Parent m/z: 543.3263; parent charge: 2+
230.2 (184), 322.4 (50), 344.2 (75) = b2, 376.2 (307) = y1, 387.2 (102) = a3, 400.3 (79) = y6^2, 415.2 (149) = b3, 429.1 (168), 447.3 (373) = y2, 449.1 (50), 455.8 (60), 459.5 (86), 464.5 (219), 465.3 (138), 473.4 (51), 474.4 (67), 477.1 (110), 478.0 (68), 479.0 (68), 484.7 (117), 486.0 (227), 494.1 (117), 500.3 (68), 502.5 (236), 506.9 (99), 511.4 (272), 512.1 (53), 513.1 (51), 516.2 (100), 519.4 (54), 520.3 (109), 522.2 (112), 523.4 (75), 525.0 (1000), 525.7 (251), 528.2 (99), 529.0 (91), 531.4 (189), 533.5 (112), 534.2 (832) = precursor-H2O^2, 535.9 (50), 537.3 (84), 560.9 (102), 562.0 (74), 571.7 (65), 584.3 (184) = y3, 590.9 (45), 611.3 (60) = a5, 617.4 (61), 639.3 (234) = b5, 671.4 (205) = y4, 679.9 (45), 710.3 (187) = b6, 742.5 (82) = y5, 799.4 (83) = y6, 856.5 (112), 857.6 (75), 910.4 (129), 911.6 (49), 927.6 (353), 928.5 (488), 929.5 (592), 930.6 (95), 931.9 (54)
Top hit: [+229.1629]-GGASHAK[+229.1629] (firm)
PTMs: a TMT 6/10/11-plex tag on the N-terminus and a TMT 6/10/11-plex tag on K7
Monoisotopic mass: 1084.6395 Da
Mass error: -1.3 ppm
Matched intensity: 29%
Neutral mass: 1084.638 Da
Stretches of unproven order: none

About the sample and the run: The biological material was derived from Rattus norvegicus. Proteins were proteolysed with trypsin. Recorded with CID fragmentation (instrument: Orbitrap Fusion Lumos). Fragment m/z values are accurate only to about 0.5.